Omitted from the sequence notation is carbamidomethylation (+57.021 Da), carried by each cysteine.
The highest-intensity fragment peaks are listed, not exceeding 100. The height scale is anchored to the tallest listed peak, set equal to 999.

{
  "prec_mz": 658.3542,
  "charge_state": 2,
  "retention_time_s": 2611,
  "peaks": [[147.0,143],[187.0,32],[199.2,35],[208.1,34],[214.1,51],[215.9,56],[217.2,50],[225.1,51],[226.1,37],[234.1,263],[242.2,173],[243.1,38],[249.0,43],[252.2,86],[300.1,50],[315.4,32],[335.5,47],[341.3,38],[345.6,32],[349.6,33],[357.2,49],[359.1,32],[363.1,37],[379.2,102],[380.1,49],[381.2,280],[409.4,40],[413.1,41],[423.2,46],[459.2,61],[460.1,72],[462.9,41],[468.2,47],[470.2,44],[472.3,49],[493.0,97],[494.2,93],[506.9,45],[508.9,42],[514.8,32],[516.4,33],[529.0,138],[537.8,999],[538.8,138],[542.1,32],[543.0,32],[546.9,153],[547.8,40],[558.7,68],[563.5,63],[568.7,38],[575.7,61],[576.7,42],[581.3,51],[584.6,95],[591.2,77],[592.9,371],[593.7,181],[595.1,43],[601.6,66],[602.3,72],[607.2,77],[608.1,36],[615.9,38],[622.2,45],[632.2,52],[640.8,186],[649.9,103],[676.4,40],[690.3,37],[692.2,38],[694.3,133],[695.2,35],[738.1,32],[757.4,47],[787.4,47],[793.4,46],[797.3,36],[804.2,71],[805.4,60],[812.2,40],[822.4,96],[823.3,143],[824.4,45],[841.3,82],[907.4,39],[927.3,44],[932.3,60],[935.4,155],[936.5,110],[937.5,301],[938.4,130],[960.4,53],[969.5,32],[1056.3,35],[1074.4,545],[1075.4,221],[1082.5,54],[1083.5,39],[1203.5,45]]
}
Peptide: IQHNESLLFSK
Confidence: very strong, 99%
Next best: none
Precursor error: +0.5 ppm
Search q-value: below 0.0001
Protein match: Acetyltransferase, GNAT family (HMPREF0389_00752, D6GPX9)
Position in protein: 51-61
Species: Filifactor alocis
Measured neutral mass: 1314.694 Da
Residues the ladder does not order: I1-Q2, S6-L7
Peak annotations: 537.8 y9^2+, 1074.4 y9, 592.9 y10-H2O^2+, 937.5 y8, 381.2 y3, 234.1 y2, 1075.4 y9 isotope, 242.2 b2, 935.4 b8, 823.3 y7, 147.0 y1, 694.3 y6, 938.4 y8 isotope, 936.5 b8 isotope, 379.2 b3, 822.4 b7, 494.2 y4, 804.2 b7-H2O, 1082.5 b9, 214.1 a2, 225.1 b2-NH3, 824.4 y7 isotope, 622.2 b5, 676.4 y6-H2O, 907.4 a8, 1083.5 b9 isotope, 692.2 b6-NH3, 695.2 y6 isotope

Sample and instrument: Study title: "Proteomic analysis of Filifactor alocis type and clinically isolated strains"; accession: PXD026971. Sample origin: Filifactor alocis. Plate-grown cells (FAA, anaerobic, 3 days) suspended in PBS, digested with PreOmics iST kit; nano-LC C18 (EASY-Spray) 110 min gradient, Orbitrap Fusion DDA, HCD ion trap MS/MS; pooled reference sample for Progenesis label-free quantification. Sample conditions: material: cells; medium: fastidious anaerobe agar; time: 3 days; extract: tryptic digest (PreOmics iST). Proteins were digested with trypsin. Recorded with HCD fragmentation (instrument: Orbitrap Fusion). Fragment m/z values are accurate only to about 0.5.